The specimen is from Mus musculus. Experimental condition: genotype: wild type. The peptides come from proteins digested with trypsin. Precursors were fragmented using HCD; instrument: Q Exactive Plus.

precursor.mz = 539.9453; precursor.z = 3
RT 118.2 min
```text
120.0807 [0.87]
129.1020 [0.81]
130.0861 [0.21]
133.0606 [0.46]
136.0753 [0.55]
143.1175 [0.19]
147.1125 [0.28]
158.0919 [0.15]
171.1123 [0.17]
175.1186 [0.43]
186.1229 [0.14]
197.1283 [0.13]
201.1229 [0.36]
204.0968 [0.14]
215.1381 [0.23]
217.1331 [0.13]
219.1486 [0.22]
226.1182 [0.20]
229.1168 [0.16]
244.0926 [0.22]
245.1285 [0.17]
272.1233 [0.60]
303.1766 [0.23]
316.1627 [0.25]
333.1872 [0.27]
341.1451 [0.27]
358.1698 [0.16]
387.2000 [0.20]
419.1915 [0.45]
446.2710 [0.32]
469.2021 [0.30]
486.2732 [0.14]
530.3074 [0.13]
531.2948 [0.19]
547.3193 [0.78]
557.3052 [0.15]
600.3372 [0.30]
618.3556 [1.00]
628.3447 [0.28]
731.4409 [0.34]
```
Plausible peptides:
#1 [Carbamidomethyl]-VDFPQDQLATLTGR [70%]
Identified fragments: 175.1186 -> y1 +R; 333.1872 -> y3 +TG; 446.2710 -> y4 +L; 547.3193 -> y5 +T; 618.3556 -> y6 +A; 731.4409 -> y7 +L; 272.1233 -> b2 +[Carbamidomethyl]-VD; 419.1915 -> b3 +F; 158.0919 -> y1-NH3; 316.1627 -> y3-NH3; 129.1020 -> a1; 197.1283 -> int(TL-H2O); 215.1381 -> int(TL); 217.1331 -> int(FP-CO); 226.1182 -> int(PQ); 244.0926 -> int(QD); 245.1285 -> int(FP); 341.1451 -> int(PQD); 469.2021 -> int(PQDQ); 120.0807 -> imm F